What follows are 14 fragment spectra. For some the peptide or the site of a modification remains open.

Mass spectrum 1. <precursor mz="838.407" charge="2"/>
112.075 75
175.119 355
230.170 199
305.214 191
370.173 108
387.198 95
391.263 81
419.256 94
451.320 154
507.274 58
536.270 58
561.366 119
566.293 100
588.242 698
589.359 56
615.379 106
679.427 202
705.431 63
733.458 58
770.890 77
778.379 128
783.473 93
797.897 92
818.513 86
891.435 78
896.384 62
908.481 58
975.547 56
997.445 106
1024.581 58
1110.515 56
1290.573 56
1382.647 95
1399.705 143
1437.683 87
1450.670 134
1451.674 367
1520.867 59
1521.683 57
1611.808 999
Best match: (+304.21)-NM(+15.99)ITQYW(+31.99)PDR (confidence 90%)
Assigned peaks: 588.242 [y4-NH3], 175.119 [y1], 305.214 [cleaved tag], 370.173 [y3-NH3], 615.379 [b3-CH4SO], 997.445 [y7], 566.293 [b2], 387.198 [y3], 419.256 [b1], 391.263 [a1], 896.384 [y6], 908.481 [b5], 1110.515 [y8]

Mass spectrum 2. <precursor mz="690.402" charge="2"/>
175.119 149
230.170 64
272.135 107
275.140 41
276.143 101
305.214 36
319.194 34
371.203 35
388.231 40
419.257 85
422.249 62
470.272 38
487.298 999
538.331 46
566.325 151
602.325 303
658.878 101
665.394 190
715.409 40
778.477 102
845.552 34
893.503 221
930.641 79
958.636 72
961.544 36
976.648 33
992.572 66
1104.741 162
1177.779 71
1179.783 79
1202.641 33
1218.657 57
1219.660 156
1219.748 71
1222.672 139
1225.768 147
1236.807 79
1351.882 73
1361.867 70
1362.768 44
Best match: (+304.21)-NFVIN(+0.98)VVNR (confidence 99%)
Assigned peaks: 487.298 [y4], 602.325 [y5], 893.503 [b5], 665.394 [b3], 566.325 [b2], 175.119 [y1], 272.135 [y2-NH3], 778.477 [b4], 419.257 [b1], 992.572 [b6], 538.331 [a2], 715.409 [y6], 388.231 [y3], 470.272 [y4-NH3], 961.544 [y8], 305.214 [cleaved tag], 371.203 [y3-NH3]

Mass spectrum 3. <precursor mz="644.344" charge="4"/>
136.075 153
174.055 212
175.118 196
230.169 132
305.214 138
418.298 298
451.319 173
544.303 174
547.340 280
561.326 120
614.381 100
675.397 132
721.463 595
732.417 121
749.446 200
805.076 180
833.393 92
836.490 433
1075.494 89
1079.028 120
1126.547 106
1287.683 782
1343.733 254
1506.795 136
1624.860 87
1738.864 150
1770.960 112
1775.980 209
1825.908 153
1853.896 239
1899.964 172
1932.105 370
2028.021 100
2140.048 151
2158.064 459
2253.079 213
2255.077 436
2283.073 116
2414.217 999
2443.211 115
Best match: (+304.21)-IEQGW(+31.99)TYGPVRDDNK(+304.21)R (confidence 90%)
Assigned peaks: 1287.683 [precursor++], 721.463 [y3], 836.490 [y4], 418.298 [b1], 547.340 [b2], 1343.733 [y9-NH3], 1853.896 [b13], 175.118 [y1], 1899.964 [y13], 1825.908 [y12-NH3], 136.075 [imm Y], 2140.048 [y15-NH3], 1738.864 [b12], 305.214 [cleaved tag], 1506.795 [y10-NH3], 675.397 [b3], 732.417 [b4], 1079.028 [y15++], 2028.021 [y14], 1624.860 [y11]

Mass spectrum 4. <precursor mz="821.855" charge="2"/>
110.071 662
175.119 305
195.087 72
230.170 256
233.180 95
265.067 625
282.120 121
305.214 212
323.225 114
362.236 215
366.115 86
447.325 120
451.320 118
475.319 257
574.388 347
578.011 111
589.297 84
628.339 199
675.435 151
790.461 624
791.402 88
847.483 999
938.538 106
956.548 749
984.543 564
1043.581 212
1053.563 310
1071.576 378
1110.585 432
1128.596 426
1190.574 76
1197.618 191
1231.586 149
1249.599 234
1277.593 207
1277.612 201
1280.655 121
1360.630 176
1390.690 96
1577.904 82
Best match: [+304.2071]-GIVTDGHSGC[+45.9877]TPC[+45.9877] (confidence 90%)
Assigned peaks: 847.483 [b6], 956.548 [a7], 110.071 [imm H], 265.067 [y2], 790.461 [b5], 984.543 [b7], 1110.585 [b9-H2O], 1128.596 [b9], 1071.576 [b8], 574.388 [b3], 1053.563 [b8-H2O], 475.319 [b2], 1249.599 [a10], 362.236 [b1], 305.214 [cleaved tag], 1043.581 [a8], 1277.593 [b10], 1360.630 [b11-H2O], 675.435 [b4], 282.120 [internal GHS], 447.325 [a2], 366.115 [y3], 195.087 [internal GH]

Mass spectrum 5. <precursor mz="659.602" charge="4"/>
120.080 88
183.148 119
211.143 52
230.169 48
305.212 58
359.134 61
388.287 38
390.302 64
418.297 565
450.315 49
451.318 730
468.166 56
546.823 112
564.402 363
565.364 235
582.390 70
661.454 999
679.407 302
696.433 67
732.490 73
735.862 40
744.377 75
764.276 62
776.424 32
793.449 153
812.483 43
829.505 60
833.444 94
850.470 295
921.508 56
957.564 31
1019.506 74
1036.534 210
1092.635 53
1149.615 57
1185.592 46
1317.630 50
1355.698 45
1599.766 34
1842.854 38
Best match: no reliable match

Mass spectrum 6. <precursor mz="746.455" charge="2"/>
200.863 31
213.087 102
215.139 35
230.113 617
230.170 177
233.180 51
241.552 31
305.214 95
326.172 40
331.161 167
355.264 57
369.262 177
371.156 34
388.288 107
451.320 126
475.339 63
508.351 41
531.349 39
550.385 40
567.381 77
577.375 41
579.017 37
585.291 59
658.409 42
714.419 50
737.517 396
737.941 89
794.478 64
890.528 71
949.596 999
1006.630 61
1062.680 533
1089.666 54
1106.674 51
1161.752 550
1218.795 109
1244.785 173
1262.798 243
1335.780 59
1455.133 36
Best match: (+304.21)-K(+304.21)PDIVTPN (confidence 98%)
Assigned peaks: 949.596 [b3], 230.113 [y2], 1161.752 [b5], 1062.680 [b4], 737.517 [b1], 1262.798 [b6], 1244.785 [b6-H2O], 331.161 [y3], 213.087 [y2-NH3], 305.214 [cleaved tag], 737.941 [precursor-NH3++], 326.172 [internal PDI]

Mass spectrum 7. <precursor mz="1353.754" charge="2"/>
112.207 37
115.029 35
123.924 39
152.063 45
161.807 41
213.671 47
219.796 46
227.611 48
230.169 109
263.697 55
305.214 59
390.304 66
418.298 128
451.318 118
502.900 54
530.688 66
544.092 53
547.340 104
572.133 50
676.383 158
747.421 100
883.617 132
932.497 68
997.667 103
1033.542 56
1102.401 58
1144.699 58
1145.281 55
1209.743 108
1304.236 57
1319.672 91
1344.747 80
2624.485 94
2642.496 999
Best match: (+304.21)-LEEAGGATSAQIEM(+15.99)NK(+304.21)K(+304.21) selected as M+1 (confidence 99%)
Assigned peaks: 676.383 [b3], 883.617 [y2], 418.298 [b1], 451.318 [y1], 1209.743 [y5-CH4SO], 547.340 [b2], 997.667 [y3], 747.421 [b4], 1319.672 [b11], 1344.747 [precursor-NH3++], 932.497 [b7], 390.304 [a1], 305.214 [cleaved tag], 1144.699 [y4], 1033.542 [b8]

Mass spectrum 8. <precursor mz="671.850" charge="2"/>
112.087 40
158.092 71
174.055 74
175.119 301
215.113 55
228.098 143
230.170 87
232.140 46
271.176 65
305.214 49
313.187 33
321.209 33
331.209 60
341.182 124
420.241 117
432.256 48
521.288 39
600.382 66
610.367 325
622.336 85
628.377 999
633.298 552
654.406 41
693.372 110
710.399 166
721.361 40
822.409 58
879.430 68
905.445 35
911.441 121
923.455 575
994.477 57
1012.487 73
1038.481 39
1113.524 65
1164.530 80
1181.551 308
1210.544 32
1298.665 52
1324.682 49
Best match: (+304.21)-DTTAW(+31.99)TVGR (confidence 90%)
Assigned peaks: 923.455 [y8], 633.298 [y5-NH3], 175.119 [y1], 911.441 [b5], 420.241 [b1], 693.372 [b4], 622.336 [b3], 1012.487 [b6], 158.092 [y1-NH3], 331.209 [y3], 822.409 [y7], 994.477 [b6-H2O], 215.113 [y2-NH3], 305.214 [cleaved tag], 432.256 [y4], 232.140 [y2], 721.361 [y6], 112.087 [imm R-NH3], 521.288 [b2], 905.445 [y8-H2O]

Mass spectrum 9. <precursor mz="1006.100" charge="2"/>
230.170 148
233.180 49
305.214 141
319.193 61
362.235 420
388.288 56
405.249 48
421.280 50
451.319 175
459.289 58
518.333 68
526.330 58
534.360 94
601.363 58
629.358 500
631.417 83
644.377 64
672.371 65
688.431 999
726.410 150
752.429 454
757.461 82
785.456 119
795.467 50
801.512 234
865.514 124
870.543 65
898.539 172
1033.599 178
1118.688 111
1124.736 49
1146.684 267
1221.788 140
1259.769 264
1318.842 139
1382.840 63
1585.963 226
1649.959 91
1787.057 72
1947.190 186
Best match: (+304.21)-GPP(+15.99)GPPPLILP(+15.99)GMK(+304.21) (confidence 55%); or (+304.21)-GPP(+15.99)GPPPLILPGM(+15.99)K(+304.21) (confidence 20%)
Localization is not certain.
Assigned peaks for the first candidate: 629.358 [b4], 752.429 [y4], 362.235 [b1], 1146.684 [b9], 1259.769 [b10], 1033.599 [b8], 451.319 [y1], 726.410 [b5], 305.214 [cleaved tag], 865.514 [y5], 1118.688 [a9], 1649.959 [y13], 631.417 [internal PPPLIL], 518.333 [internal PPPLI], 1382.840 [y10], 601.363 [a4], 459.289 [b2], 421.280 [internal PPLI], 405.249 [internal PPPL]

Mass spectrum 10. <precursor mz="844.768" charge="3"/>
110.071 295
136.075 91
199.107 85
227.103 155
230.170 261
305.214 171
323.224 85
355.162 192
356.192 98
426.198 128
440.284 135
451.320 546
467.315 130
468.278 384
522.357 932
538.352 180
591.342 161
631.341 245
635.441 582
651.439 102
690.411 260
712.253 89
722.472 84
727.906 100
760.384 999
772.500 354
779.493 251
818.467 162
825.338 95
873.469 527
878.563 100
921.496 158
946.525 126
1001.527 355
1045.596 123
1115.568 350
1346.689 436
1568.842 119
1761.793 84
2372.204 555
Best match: [+304.2071]-YYEIQNAPEQAC[+45.9877]HLAK[+304.2071] (confidence 90%)
Assigned peaks: 760.384 [b3], 522.357 [y2], 635.441 [y3], 451.320 [y1], 873.469 [b4], 1346.689 [y9], 468.278 [b1], 1001.527 [b5], 772.500 [y4], 1115.568 [b6], 110.071 [imm H], 631.341 [b2], 355.162 [internal PEQ], 305.214 [cleaved tag], 921.496 [y5], 227.103 [internal PE], 440.284 [a1], 426.198 [internal APEQ], 356.192 [internal IQN], 136.075 [imm Y], 712.253 [internal PEQAC[+45.9877]H], 199.107 [internal PE-CO]

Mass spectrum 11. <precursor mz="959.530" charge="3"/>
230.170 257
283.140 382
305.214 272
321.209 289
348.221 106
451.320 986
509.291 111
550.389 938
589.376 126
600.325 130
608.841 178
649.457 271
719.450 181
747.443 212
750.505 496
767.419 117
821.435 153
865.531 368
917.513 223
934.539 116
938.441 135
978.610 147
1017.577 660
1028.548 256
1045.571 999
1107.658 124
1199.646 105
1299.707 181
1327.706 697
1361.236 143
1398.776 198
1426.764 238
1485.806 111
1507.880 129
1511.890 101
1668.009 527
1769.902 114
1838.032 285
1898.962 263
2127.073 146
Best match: (+304.21)-RGAGTP(+15.99)GQPGQVSQQELDTVVK(+304.21) (confidence 75%)
Assigned peaks: 1045.571 [b8], 451.320 [y1], 550.389 [y2], 1327.706 [b11], 1017.577 [a8], 750.505 [y4], 283.140 [internal GQP], 865.531 [y5], 305.214 [cleaved tag], 649.457 [y3], 1898.962 [b16], 1028.548 [b8-NH3], 1426.764 [b12], 917.513 [b7], 747.443 [b5], 1398.776 [a12], 1299.707 [a11], 719.450 [a5], 821.435 [b14++], 978.610 [y6], 2127.073 [b18], 600.325 [b10++], 589.376 [b3], 1107.658 [y7], 1199.646 [b10]

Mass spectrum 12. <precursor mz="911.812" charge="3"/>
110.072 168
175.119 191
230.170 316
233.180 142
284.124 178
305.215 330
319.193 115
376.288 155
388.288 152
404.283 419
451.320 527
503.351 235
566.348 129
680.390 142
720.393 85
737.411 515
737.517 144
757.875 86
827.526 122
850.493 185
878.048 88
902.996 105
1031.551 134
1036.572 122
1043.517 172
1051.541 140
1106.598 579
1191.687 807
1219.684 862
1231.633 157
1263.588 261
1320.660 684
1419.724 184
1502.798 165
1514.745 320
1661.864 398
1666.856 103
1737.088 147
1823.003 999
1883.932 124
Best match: [+304.2071]-K[+304.2071]YC[+45.9877]GLPGEYW[+31.9898]LGNDK[+304.2071] (confidence 25%)
Assigned peaks: 1219.684 [b5], 1191.687 [a5], 1106.598 [b4], 451.320 [y1], 737.411 [y4], 305.215 [cleaved tag], 1514.745 [y10], 850.493 [y5], 284.124 [internal PGE], 1502.798 [b8], 1231.633 [y7], 737.517 [b1], 680.390 [y3], 1051.541 [y6-NH3], 566.348 [y2], 1883.932 [b10], 757.875 [y10++]

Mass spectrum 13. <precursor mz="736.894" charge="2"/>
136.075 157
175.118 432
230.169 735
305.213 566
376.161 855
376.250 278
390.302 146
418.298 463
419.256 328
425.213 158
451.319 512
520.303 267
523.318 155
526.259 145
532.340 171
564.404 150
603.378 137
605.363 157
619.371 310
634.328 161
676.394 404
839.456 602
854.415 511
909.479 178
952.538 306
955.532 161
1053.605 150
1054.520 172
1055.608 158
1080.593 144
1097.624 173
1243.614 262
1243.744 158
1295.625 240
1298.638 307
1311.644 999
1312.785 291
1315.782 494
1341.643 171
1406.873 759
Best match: (+304.21)-NTVGYLQW(+31.99)R (confidence 90%)
Assigned peaks: 376.161 [y2-NH3], 839.456 [b5], 305.213 [cleaved tag], 854.415 [y6], 175.118 [y1], 676.394 [b4], 419.256 [b1], 619.371 [b3], 952.538 [b6], 520.303 [b2], 1054.520 [y8], 634.328 [y4], 136.075 [imm Y], 1080.593 [b7]

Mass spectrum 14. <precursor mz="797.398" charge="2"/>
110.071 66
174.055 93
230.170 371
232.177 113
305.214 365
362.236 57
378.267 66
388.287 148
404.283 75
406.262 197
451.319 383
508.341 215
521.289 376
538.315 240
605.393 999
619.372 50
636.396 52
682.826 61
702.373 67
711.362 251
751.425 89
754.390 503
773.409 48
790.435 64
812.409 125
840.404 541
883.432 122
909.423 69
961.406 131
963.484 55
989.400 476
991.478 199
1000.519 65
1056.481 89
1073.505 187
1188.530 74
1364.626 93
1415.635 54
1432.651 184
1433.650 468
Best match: [+304.2071]-TDW[+3.9949]EC[+45.9877]PGK[+304.2071] (confidence 40%)
Assigned peaks: 605.393 [y3], 840.404 [b4], 754.390 [y4], 989.400 [b5], 451.319 [y1], 521.289 [b2], 305.214 [cleaved tag], 711.362 [b3], 508.341 [y2], 406.262 [b1], 1073.505 [y6], 961.406 [a5], 812.409 [a4], 883.432 [y5], 1056.481 [y6-NH3], 1188.530 [y7], 378.267 [a1]

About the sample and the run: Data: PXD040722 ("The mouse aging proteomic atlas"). The sample is from Mus musculus. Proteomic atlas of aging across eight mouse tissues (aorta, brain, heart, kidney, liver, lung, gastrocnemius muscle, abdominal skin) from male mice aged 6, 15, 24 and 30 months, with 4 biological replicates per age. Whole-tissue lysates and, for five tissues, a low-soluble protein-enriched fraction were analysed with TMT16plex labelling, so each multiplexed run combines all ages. The peptides come from proteins digested with trypsin. Spectrometer: Orbitrap Fusion Lumos.